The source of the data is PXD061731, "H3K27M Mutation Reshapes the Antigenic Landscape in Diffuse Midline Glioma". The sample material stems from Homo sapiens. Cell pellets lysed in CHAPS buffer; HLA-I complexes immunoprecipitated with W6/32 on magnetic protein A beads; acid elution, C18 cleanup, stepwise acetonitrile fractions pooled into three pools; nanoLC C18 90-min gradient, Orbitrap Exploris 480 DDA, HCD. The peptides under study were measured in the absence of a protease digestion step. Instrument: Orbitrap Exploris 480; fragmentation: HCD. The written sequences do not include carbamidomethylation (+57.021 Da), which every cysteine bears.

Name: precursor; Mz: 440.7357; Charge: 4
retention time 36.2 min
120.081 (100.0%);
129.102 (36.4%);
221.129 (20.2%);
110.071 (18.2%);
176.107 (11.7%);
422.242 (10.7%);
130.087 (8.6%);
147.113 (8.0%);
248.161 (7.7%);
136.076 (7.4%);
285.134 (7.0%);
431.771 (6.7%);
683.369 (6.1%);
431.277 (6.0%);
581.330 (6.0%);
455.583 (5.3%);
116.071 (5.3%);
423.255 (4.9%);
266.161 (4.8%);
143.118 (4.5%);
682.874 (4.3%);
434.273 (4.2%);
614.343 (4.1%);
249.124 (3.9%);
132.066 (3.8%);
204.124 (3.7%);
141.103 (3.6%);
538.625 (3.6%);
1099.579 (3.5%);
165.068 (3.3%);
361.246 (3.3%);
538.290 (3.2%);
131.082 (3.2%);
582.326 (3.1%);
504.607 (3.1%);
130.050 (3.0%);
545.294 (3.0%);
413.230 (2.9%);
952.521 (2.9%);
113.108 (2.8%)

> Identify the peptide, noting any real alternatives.
* FTFHKFAGDKGYLTK: firm

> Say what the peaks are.
147.11 y1
248.16 y2
361.25 y3
581.33 y5
952.52 y9
1099.58 y10
614.34 y11++
682.87 y12++
455.58 y12+++
504.61 y13+++
538.29 y14+++
249.12 b2
129.10 y1-H2O
130.09 y1-NH3
116.07 y2-NH3++
221.13 a2
266.16 int HK
285.13 int FH
413.23 int FHK
110.07 imm. H
120.08 imm. F
136.08 imm. Y
538.63 y14+++ M+1
683.37 y12++ M+1

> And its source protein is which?
Protein S100-A10 (S100A10, P60903), residues 14 to 28.

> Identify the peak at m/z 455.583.
That's y12+++ at m/z 455.583, in other words the last 12 residues (HKFAGDKGYLTK), charge 3+.

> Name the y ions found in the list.
y1, y2, y3, y5, y9, y10, y11, y12, y13 and y14.